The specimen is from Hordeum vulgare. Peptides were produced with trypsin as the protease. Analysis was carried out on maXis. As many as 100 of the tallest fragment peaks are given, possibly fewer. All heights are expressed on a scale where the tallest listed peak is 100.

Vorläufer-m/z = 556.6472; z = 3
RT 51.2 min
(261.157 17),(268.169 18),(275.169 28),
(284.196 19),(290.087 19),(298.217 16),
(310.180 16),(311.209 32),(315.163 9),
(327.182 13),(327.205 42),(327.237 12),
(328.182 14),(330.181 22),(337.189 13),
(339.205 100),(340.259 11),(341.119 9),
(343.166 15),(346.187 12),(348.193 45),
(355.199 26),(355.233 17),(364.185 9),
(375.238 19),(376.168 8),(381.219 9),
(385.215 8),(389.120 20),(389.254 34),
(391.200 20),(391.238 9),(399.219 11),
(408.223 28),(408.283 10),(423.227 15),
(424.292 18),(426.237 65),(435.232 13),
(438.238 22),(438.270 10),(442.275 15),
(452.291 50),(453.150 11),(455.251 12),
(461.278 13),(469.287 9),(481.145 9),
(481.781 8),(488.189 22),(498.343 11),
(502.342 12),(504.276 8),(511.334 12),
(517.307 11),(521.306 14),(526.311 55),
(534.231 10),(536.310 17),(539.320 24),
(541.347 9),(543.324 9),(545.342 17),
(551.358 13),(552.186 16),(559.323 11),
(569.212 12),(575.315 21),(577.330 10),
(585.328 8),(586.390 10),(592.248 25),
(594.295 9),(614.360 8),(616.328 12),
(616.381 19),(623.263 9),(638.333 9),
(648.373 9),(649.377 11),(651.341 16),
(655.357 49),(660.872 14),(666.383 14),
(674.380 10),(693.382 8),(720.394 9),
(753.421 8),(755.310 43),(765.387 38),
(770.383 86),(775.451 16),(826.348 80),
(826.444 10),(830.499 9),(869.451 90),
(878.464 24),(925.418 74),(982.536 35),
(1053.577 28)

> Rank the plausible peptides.
LFSPGLAIVDEHLTR [very high, 99%]

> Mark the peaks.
[(261.157, "b2"), (268.169, "PGL internal"), (284.196, "AIV internal"), (298.217, "LAI internal"), (328.182, "y5++"), (330.181, "b3-H2O"), (339.205, "PGLA internal"), (348.193, "b3"), (355.199, "SPGL internal"), (355.233, "GLAI internal"), (389.254, "y3"), (435.232, "y7++"), (452.291, "PGLAI internal"), (526.311, "y4"), (551.358, "PGLAIV internal"), (575.315, "y10-NH3++"), (638.333, "y5-NH3"), (655.357, "y5"), (660.872, "y12++"), (770.383, "y6"), (869.451, "y7"), (982.536, "y8"), (1053.577, "y9")]

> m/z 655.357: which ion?
Ion: y5. m/z: 655.357. Corresponds to the last 5 residues (EHLTR), charge 1+.

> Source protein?
Methionine S-methyltransferase (MMT1, Q9MBC2), residues 471 to 485.

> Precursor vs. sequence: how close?
The theoretical m/z is 556.6420, which gives an error of +9.3 ppm.

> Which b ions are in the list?
b2 and b3.